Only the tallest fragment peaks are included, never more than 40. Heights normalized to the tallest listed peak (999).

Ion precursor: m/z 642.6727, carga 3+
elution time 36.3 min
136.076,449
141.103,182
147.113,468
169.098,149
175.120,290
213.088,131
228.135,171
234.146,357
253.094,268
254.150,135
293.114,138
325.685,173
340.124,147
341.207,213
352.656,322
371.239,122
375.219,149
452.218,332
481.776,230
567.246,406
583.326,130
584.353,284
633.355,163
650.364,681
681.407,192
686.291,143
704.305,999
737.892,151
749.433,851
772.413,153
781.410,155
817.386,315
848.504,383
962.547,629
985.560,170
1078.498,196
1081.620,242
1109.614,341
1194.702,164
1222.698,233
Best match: APIRPDVVNFIHDSMSK
Match confidence: high, 99%
Close rivals: none
Molecular formula: C85H136N24O25S
Mass error: +6.9 ppm
Backbone bonds with an ion: 12 of 16
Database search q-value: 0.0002
Precursor neutral mass: 1924.996 Da
Labelled peaks:
136.076,449 [none]
141.103,182 [a2]
147.113,468 [y1]
169.098,149 [b2]
175.120,290 [none]
213.088,131 [internal PD]
228.135,171 [none]
234.146,357 [y2]
253.094,268 [internal HD]
254.150,135 [none]
293.114,138 [none]
325.685,173 [b6 2+]
340.124,147 [internal HDS]
341.207,213 [none]
352.656,322 [y6 2+]
371.239,122 [none]
375.219,149 [b7 2+]
452.218,332 [y4]
481.776,230 [b9 2+]
567.246,406 [y5]
583.326,130 [none]
584.353,284 [none]
633.355,163 [none]
650.364,681 [b6]
681.407,192 [none]
686.291,143 [y6-H2O]
704.305,999 [y6]
737.892,151 [b13 2+]
749.433,851 [b7]
772.413,153 [b14-H2O 2+]
781.410,155 [b14 2+]
817.386,315 [y7]
848.504,383 [b8]
962.547,629 [b9]
985.560,170 [none]
1078.498,196 [y9]
1081.620,242 [a10]
1109.614,341 [b10]
1194.702,164 [a11]
1222.698,233 [b11]

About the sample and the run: The digestion used trypsin. Source instrument: Q Exactive HF.